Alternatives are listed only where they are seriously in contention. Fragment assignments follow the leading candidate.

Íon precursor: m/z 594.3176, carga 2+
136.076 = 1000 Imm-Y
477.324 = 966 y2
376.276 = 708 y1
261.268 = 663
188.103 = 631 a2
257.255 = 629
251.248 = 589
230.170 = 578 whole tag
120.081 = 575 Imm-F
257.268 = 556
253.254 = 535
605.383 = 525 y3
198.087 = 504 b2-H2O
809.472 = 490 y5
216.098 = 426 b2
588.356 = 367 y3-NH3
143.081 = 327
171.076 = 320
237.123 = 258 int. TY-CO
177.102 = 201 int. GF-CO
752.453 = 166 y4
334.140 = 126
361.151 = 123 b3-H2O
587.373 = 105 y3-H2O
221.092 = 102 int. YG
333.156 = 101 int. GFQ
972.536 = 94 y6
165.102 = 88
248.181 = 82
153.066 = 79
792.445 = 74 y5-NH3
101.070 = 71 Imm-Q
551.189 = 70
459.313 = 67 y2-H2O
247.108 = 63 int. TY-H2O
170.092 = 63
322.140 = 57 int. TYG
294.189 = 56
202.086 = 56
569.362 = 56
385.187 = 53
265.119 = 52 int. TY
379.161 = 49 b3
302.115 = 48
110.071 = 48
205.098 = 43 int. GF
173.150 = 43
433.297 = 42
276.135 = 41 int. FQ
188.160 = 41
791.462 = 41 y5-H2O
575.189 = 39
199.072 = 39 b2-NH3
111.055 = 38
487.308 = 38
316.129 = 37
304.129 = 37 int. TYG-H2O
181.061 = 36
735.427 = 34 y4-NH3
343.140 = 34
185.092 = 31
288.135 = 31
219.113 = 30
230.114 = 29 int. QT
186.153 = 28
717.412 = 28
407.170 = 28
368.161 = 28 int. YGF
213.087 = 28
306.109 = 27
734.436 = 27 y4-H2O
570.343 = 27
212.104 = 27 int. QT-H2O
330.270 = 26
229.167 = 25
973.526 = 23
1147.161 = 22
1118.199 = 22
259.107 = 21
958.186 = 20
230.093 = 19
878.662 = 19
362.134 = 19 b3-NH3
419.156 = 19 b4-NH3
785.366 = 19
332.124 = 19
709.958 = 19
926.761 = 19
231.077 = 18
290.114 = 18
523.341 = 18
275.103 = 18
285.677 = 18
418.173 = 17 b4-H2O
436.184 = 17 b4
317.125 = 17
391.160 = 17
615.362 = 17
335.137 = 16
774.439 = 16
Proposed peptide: NTYGFQTK[TMT6plex] [0.90]
PTMs: a TMT 6/10/11-plex tag on K8
Calculated mass: 1186.6185 Da
Error: +1.8 ppm
Intensity explained: 61%

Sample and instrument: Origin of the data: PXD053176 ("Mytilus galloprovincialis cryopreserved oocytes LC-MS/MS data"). Sample origin: Mytilus galloprovincialis. Recorded for this sample: material: oocytes; multiplexed conditions: seawater control, DMSO 1.5 M, ethylene glycol 1.5 M, each cryoprotectant with flash freezing or monitored slow freezing; fraction: 7. Digested with trypsin. Instrument of acquisition: LTQ Orbitrap Elite.